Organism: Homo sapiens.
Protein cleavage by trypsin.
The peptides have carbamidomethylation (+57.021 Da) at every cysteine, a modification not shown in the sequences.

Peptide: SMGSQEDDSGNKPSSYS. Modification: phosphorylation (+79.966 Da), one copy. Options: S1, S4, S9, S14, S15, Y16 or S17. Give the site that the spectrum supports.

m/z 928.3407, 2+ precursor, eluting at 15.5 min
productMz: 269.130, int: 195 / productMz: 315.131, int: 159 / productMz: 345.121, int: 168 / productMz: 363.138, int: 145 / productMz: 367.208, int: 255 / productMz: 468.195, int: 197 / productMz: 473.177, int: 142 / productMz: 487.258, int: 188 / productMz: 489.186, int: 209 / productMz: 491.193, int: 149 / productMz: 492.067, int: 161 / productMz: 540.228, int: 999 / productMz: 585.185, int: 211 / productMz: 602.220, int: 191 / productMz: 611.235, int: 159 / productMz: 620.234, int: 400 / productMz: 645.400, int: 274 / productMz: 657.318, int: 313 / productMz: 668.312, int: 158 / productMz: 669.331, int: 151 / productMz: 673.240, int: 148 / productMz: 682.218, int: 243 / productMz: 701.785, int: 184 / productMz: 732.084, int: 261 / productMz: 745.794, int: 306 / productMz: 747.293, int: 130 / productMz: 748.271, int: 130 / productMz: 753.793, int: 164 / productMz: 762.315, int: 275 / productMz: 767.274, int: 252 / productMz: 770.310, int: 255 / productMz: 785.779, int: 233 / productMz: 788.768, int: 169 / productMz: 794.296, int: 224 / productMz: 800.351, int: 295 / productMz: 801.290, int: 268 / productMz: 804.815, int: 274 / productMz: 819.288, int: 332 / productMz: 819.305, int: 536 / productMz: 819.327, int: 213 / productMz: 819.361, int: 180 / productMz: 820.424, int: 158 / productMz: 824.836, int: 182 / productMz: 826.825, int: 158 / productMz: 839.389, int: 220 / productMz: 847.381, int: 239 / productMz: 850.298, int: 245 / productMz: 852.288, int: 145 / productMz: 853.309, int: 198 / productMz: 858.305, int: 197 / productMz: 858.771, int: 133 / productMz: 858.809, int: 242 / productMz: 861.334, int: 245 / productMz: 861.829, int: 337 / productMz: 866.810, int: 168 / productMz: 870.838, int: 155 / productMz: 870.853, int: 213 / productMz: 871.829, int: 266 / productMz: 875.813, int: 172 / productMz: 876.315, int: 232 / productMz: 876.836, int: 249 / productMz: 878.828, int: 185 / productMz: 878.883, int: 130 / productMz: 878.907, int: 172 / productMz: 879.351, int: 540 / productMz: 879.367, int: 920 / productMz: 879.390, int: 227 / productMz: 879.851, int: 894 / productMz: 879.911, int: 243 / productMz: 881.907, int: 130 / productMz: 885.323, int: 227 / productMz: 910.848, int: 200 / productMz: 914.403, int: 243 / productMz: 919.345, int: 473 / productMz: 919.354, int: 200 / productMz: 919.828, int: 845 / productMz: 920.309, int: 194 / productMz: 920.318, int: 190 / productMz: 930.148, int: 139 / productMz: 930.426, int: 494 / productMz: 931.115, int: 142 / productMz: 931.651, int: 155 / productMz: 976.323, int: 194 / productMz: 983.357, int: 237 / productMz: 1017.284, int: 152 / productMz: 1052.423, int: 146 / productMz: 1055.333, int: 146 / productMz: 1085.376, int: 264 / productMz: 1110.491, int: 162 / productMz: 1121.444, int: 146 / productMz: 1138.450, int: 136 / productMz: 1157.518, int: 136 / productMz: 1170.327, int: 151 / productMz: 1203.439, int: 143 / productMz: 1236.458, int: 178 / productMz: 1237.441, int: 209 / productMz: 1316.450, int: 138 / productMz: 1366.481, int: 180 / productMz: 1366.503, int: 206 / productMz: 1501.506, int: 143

Supporting ion data: b6 at 620.234, b8 at 850.298 and y11 at 1236.458. Fit: S9, not S4. What is seen for y5 at 540.228, y6 at 668.312 and y8 at 839.389 fits S9 and does not fit S14. The site that agrees with y5 at 540.228, y6 at 668.312 and y8 at 839.389 is S9 and not S15. Localized to S9: SMGSQEDDS(ph)GNKPSSYS.

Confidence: probable
Ions assigned: y5 at 540.228 | y6 at 668.312 | y8 at 839.389 | y11 at 1236.458 | y15^2 at 819.305 | b4 at 363.138 | b5 at 491.193 | b6 at 620.234 | b8 at 850.298 | b9 at 1017.284 | b12 at 1316.450 | b15^2 at 794.296 | b16^2 at 875.813 | y11-98 at 1138.450 | y15-98^2 at 770.310 | y16-17^2 at 876.315 | b4-18 at 345.121 | b5-18 at 473.177 | b6-18 at 602.220 | b10-98 at 976.323 | b11-18 at 1170.327 | b14-98^2 at 701.785 | b15-17^2 at 785.779 | b16-98^2 at 826.825 | b16-18^2 at 866.810 | parent-98^2 at 879.351 | parent-18^2 at 919.345 | parent-17^2 at 919.828 | parent-98^2 isotope at 879.851